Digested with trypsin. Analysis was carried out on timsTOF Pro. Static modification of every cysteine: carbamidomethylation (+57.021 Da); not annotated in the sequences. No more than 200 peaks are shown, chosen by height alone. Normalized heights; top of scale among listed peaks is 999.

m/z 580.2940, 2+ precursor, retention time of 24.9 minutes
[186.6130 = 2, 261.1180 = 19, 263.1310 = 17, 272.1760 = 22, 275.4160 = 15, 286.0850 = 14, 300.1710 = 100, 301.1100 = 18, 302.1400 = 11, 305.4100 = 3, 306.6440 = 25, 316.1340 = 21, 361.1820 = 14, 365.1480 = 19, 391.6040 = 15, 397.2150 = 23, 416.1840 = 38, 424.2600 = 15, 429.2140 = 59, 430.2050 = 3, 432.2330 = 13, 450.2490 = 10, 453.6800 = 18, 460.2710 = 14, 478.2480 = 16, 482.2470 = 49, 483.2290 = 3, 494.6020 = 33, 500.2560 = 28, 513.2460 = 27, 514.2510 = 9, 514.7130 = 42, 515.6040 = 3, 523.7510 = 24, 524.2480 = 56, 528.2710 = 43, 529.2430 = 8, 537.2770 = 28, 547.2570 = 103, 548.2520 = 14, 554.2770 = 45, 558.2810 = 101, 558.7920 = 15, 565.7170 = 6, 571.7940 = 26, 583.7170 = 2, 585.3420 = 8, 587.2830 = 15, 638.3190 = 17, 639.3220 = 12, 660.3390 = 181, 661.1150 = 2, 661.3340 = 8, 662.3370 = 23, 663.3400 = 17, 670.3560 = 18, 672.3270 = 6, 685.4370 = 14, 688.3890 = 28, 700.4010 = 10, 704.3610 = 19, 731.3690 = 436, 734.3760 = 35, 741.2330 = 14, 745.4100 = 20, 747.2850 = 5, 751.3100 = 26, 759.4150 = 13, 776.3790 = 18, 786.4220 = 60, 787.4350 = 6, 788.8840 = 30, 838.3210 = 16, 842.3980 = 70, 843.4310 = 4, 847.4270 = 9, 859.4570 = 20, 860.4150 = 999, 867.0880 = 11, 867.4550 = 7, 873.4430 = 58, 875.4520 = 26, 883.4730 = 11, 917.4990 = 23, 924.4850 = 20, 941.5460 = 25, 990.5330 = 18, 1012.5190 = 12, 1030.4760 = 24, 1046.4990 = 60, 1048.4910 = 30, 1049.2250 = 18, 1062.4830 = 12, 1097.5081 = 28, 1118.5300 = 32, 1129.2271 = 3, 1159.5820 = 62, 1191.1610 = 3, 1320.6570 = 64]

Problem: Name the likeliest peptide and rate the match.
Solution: IWEALDAEGR, firm

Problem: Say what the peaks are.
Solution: a2 at 272.1760, b2 at 300.1710, y3 at 361.1820, b3 at 429.2140, b4-H2O at 482.2470, b4 at 500.2560, y9++ at 523.7510, y5-H2O at 529.2430, y5 at 547.2570, y6 at 660.3390, y7 at 731.3690, y8-H2O at 842.3980, y8 at 860.4150, y9 at 1046.4990, parent at 1159.5820

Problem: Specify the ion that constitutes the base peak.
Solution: m/z: 860.4150 | Ion: y8 | Description: the last 8 residues (EALDAEGR), charge 1+

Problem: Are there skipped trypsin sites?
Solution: No missed sites.

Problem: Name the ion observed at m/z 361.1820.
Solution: m/z 361.1820 represents y3, namely the last 3 residues (EGR), charge 1+.